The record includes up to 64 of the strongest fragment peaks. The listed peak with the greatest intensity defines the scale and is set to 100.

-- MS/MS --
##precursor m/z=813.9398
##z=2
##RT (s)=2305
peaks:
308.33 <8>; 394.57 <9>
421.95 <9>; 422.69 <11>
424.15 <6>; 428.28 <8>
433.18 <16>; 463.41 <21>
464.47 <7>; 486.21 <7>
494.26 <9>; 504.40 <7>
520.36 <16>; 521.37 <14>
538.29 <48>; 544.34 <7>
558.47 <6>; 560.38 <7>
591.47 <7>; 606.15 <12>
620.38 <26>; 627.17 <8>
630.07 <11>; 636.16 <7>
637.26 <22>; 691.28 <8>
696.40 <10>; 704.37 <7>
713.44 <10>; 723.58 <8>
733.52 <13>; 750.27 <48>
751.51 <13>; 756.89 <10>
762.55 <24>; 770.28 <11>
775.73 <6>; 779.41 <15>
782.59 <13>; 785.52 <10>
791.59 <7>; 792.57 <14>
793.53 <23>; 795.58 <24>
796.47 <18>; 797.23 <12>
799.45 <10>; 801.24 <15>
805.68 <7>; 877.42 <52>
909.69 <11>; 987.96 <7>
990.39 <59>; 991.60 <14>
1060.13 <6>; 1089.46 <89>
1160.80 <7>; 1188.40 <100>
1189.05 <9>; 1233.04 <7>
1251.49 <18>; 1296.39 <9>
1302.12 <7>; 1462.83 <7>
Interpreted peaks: y7 at 691.28, y9 +DA at 877.42, y10 +L at 990.39, y11 +V at 1089.46, y12 +V at 1188.40, y15++ +PNL at 756.89, b5 at 538.29, b6 +V at 637.26, b7 +L at 750.27, b12 at 1251.49, b4-NH3 at 421.95, b5-H2O at 520.36, b6-NH3 at 620.38, b7-NH3 at 733.52, b15-H2O at 1462.83
Putative IDs:
  NPNLVVLDADLSGATK | almost certain
Mods: none
Elemental formula: C70H119N19O25
Monoisotopic mass: 1625.8625 Da
Mass error: +1.6 ppm
Share of listed intensity explained: 50%
Cleavages seen: 7 of 15
Neutral mass: 1625.865 Da

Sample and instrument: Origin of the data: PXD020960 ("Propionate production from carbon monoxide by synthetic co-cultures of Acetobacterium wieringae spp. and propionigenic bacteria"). Species listed for the study: Acetobacterium wieringae and Anaerotignum neopropionicum DSM 3847. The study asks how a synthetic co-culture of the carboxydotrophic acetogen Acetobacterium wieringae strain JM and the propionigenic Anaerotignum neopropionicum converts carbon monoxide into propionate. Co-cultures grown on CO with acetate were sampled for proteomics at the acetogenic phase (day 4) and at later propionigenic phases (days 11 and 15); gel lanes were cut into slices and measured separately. Experimental condition: strain: Acetobacterium wieringae strain JM + Anaerotignum neopropionicum DSM 3847; material: cell pellet; treatment: carbon monoxide with 20 mM acetate; medium: basal medium with 1 mM formate, 0.1 g/L yeast extract, 20 mM acetate, CO/N2/CO2 (50:30:20) headspace; time: day 15; extract: SDS lysate, in-gel trypsin digest; fraction: gel slice 3. Enzyme used for proteolysis: trypsin. Instrument = LTQ Orbitrap; fragmentation = CID. Expect fragment mass errors of up to 0.5 m/z.